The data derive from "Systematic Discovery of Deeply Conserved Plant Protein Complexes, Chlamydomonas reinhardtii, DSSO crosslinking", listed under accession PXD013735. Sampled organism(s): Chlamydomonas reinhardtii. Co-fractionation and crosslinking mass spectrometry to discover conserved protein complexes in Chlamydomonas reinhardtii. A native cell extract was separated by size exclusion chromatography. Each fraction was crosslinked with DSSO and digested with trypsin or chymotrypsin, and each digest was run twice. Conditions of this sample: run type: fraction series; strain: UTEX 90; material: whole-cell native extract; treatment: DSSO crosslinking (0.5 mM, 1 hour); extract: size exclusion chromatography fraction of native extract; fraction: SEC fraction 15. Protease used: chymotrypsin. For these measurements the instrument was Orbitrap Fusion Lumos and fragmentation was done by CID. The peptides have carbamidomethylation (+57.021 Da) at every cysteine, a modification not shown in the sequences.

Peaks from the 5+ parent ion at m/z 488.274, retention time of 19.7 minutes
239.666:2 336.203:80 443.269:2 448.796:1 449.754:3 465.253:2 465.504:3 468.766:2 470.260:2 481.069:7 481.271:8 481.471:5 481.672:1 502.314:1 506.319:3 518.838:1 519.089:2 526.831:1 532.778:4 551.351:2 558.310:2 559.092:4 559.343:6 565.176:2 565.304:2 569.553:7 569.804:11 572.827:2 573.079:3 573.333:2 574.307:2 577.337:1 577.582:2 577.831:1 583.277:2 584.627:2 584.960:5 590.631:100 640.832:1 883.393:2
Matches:
1) ERKKPHVNIGTIGHVDHGKTTL 60%
Fragment ions: 532.778 [y10^2]